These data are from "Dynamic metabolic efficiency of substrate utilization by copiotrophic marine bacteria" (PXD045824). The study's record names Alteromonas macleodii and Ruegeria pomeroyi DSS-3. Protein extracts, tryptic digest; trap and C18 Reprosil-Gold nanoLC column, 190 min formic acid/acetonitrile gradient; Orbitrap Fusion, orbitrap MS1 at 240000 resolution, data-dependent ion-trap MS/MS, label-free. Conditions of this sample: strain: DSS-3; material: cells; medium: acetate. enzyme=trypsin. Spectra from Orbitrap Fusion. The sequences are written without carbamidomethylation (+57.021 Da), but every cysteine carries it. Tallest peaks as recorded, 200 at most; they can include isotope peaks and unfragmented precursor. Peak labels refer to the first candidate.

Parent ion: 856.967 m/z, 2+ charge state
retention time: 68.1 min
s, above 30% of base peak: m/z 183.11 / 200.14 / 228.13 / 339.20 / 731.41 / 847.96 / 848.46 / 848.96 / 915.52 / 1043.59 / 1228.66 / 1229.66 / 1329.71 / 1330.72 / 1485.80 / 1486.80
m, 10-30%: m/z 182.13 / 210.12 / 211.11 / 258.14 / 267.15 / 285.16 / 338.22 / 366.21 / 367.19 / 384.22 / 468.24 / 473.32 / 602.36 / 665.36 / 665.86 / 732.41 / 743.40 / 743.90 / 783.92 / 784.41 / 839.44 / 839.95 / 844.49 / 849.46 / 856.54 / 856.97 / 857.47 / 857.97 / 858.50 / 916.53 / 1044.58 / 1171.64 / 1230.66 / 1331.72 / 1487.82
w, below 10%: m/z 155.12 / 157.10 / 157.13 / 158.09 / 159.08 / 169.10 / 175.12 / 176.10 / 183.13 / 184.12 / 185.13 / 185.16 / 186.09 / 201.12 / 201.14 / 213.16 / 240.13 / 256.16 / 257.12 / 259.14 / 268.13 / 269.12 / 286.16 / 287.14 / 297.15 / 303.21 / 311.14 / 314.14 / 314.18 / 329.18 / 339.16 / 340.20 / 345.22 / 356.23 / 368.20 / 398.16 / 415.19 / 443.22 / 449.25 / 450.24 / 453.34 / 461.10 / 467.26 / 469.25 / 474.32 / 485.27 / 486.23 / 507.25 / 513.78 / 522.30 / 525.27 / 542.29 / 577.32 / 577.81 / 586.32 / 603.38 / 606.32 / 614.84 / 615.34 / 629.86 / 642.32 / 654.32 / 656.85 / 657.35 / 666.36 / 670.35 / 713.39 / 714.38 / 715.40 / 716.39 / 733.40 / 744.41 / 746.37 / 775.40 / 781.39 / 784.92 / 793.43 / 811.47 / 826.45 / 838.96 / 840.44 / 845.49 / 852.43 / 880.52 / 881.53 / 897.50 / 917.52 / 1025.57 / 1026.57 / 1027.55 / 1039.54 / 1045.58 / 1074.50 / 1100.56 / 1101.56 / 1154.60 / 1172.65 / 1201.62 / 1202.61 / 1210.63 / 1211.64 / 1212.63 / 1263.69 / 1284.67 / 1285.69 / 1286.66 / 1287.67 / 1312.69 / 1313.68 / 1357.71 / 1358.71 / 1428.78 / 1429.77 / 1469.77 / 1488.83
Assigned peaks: 157.10 internal-VG, 157.13 internal-AI-CO, 158.09 internal-GQ-CO, 159.08 internal-TG, 183.11 internal-VT-H2O, 184.12 internal-VT-H2O isotope, 185.13 internal-AI, 186.09 internal-GQ, 200.14 a2, 201.12 internal-VT, 201.14 a2 isotope, 210.12 b2-H2O, 211.11 b2-NH3, 228.13 b2, 240.13 internal-GVT-H2O, 256.16 internal-VGV, 257.12 internal-QQ, 258.14 internal-GVT, 267.15 b3-H2O, 268.13 b3-NH3, 269.12 internal-TGQ-H2O, 285.16 b3, 286.16 b3 isotope, 287.14 internal-TGQ, 303.21 y2, 356.23 a4, 366.21 b4-H2O, 367.19 b4-NH3, 368.20 b4-NH3 isotope, 384.22 b4, 415.19 internal-TGQQ, 467.26 b5-H2O, 468.24 b5-NH3, 469.25 b5-NH3 isotope, 473.32 y4, 474.32 y4 isotope, 485.27 b5, 513.78 y9-NH3 2+, 522.30 y9 2+, 525.27 b6-NH3, 542.29 b6, 577.32 y10-H2O 2+, 577.81 y10-NH3 2+, 586.32 y10 2+, 602.36 y5, 606.32 y11-NH3 2+, 614.84 y11 2+, 615.34 y11 2+ isotope, 656.85 y12-NH3 2+, 657.35 y12-NH3 2+ isotope, 665.36 y12 2+, 670.35 b7, 713.39 y6-H2O, 714.38 y6-NH3, 731.41 y6, 732.41 y6 isotope, 743.40 y14 2+, 743.90 y14 2+ isotope, 744.41 y14 2+ 2nd isotope, 775.40 b15-NH3 2+, 781.39 b8-NH3, 783.92 b15 2+, 784.41 b15 2+ isotope, 784.92 b15 2+ 2nd isotope, 844.49 y7, 845.49 y7 isotope, 847.96 p-H2O 2+, 848.46 p-NH3 2+, 848.96 p-NH3 2+ isotope, 849.46 p-NH3 2+ 2nd isotope, 856.97 p 2+, 857.47 p 2+ isotope, 857.97 p 2+ 2nd isotope, 897.50 y8-H2O, 915.52 y8, 916.53 y8 isotope, 1025.57 y9-H2O, 1026.57 y9-NH3, 1043.59 y9, 1044.58 y9 isotope, 1045.58 y9 2nd isotope, 1154.60 y10-NH3, 1171.64 y10, 1172.65 y10 isotope, 1211.64 y11-NH3, 1228.66 y11, 1229.66 y11 isotope, 1230.66 y11 2nd isotope, 1312.69 y12-NH3, 1329.71 y12, 1330.72 y12 isotope, 1331.72 y12 2nd isotope, 1428.78 y13, 1429.77 y13 isotope, 1485.80 y14, 1486.80 y14 isotope, 1487.82 y14 2nd isotope
Suggested sequence: QVGVTGQQAIEEGLRK (confidence 99%)
Modified residues: none
Elemental formula: C72H125N23O25
Monoisotopic mass: 1711.9217 Da
Cleavages seen: 13 of 15
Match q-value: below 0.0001
Source protein: Uncharacterized protein (SPO1802, Q5LSG6)
Location: 23-38
Measured neutral mass: 1711.919 Da